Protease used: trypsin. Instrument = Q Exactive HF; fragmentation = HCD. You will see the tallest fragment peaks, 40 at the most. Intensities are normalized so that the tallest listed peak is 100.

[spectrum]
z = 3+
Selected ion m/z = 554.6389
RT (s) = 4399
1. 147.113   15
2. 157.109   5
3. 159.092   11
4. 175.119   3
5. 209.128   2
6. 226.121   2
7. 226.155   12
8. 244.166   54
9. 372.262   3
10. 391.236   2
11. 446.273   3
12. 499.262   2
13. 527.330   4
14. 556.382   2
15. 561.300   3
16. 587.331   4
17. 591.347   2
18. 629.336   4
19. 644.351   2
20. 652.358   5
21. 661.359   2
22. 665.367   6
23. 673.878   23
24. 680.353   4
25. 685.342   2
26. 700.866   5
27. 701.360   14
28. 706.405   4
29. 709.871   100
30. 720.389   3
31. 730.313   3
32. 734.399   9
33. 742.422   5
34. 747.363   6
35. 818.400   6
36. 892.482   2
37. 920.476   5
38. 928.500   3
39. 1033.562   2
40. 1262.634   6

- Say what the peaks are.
  b(11)^2 (709.871), y(2) (244.166), y(1) (147.113), b(11)-17^2 (701.360), y(2)-18 (226.155), imm(W) (159.092), b(6) (734.399), b(7) (920.476), y(6) (742.422), b(11)-18^2 (700.866), b(10)^2 (652.358), a(6) (706.405), y(5) (629.336), b(5) (587.331), y(7) (928.500), a(7) (892.482), int LNRD (499.262), b(8) (1033.562)

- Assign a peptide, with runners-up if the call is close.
  RPVFSFWLNRDPK
Match confidence: very high, 99%

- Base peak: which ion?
  The peak at m/z 709.871 comes from b(11)^2, that is, the first 11 residues (RPVFSFWLNRD), charge 2+.

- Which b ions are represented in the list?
  b5, b6, b7, b8, b10 and b11.

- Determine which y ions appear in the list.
  y1, y2, y5, y6 and y7.

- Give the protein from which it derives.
  Aspartic proteinase A2 (APA2, Q8VYL3), residues 224 to 236 (other genes whose proteins hold it: 3).